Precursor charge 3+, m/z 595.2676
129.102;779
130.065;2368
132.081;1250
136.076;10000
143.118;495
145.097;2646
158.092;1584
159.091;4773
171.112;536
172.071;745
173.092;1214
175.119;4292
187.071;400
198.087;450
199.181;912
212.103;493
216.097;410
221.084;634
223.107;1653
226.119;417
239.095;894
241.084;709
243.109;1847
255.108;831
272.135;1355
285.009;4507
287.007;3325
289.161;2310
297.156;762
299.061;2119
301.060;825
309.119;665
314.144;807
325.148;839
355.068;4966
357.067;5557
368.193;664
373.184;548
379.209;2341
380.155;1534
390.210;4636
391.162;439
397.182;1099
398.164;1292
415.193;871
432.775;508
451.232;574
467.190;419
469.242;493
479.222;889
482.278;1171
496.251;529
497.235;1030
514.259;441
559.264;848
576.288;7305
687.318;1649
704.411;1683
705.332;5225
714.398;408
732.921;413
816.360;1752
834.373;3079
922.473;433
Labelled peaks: 175.119 is y1, 289.161 is y2, 390.210 is y3, 576.288 is y4, 705.332 is y5, 834.373 is y6, 173.092 is b2, 415.193 is b5, 514.259 is b6, 158.092 is y1-NH3, 272.135 is y2-NH3, 373.184 is y3-NH3, 559.264 is y4-NH3, 687.318 is y5-H2O, 816.360 is y6-H2O, 212.103 is b3-H2O, 397.182 is b5-H2O, 398.164 is b5-NH3, 496.251 is b6-H2O, 497.235 is b6-NH3, 145.097 is a2, 143.118 is int(AV-CO), 171.112 is int(AV), 172.071 is int(GN), 187.071 is int(AD), 198.087 is int(TN-H2O), 216.097 is int(TN), 243.109 is int(AGN), 314.144 is int(AGNA), 136.076 is immonium Y, 159.091 is immonium W
Peptide call: TAGNAVADSYEEWTNR [0.99]
Chemical formula: C75H110N22O29; Precursor error: +0.0 ppm; Share of listed intensity explained: 58%; Neutral mass: 1782.781 Da; Order not fixed by the main ion series: T1-A2, G3-A5, A7-Y10

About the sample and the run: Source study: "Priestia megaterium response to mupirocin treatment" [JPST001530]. Organism of origin: Priestia megaterium NBRC 15308 = ATCC 14581. Sample conditions: strain: NBRC 15308 (ATCC 14581). The proteins were cleaved with trypsin. The mass spectrometer used for acquisition was Q Exactive.